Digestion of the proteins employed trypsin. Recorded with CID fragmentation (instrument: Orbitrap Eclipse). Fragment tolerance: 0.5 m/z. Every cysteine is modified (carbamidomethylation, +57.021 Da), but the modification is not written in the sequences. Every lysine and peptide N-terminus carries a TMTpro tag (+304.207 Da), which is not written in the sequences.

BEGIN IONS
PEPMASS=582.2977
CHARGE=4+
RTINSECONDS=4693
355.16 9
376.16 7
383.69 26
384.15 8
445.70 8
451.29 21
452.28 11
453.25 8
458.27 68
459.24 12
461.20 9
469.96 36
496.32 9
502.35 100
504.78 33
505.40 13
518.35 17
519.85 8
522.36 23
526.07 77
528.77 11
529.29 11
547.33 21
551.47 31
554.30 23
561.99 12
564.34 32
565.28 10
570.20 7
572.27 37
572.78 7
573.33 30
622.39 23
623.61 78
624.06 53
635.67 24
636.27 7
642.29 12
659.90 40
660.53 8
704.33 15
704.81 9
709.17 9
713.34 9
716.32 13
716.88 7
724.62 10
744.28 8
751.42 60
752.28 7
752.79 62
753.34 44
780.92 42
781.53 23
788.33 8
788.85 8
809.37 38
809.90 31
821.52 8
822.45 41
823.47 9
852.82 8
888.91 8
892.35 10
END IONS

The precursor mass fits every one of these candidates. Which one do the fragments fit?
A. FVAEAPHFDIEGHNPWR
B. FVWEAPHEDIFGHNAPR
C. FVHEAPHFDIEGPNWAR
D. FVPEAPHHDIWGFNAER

The answer is A, FVAEAPHFDIEGHNPWR.

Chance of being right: 0.99
Marked peaks:
355.16,y5++
383.69,y6++
458.27,y3
459.24,y3 isotope
469.96,y11+++
502.35,y12+++
504.78,y8++
526.07,y13+++
528.77,b7++
551.47,b2
554.30,y4-H2O
572.27,y4
622.39,b3
636.27,y10++
659.90,b9++
704.33,y11++
716.32,b10++
751.42,b4
752.28,b4 isotope
752.79,y12++
780.92,b11++
788.33,y13++
809.37,b12++
822.45,b5
823.47,b5 isotope
852.82,y14++
888.91,y15++